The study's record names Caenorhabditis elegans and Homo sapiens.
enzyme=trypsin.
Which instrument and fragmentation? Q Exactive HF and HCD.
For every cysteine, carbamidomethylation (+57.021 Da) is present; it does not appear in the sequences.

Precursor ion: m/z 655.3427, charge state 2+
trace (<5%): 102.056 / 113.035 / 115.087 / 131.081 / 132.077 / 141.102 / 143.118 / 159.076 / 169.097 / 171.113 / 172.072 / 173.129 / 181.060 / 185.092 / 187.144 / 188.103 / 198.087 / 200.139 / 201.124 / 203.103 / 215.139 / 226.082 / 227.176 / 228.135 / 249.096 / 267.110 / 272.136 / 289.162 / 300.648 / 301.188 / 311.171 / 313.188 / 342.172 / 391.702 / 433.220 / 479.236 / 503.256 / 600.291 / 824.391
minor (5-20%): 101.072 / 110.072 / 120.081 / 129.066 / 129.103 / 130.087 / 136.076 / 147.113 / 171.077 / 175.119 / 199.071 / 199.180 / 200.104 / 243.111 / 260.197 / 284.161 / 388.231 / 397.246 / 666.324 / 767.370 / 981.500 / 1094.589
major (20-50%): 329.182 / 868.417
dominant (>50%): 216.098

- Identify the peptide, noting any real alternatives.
  TNLITTYDVNR 0.99

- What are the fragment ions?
  175.119 y1 | 289.162 y2 | 388.231 y3 | 503.256 y4 | 666.324 y5 | 767.370 y6 | 868.417 y7 | 981.500 y8 | 1094.589 y9 | 216.098 b2 | 329.182 b3 | 272.136 y2-NH3 | 198.087 b2-H2O | 199.071 b2-NH3 | 311.171 b3-H2O | 188.103 a2 | 301.188 a3 | 185.092 internal TT-H2O | 187.144 internal IT-CO | 199.180 internal LI-CO | 200.139 internal NL-CO | 203.103 internal TT | 215.139 internal IT | 227.176 internal LI | 228.135 internal NL | 136.076 immonium Y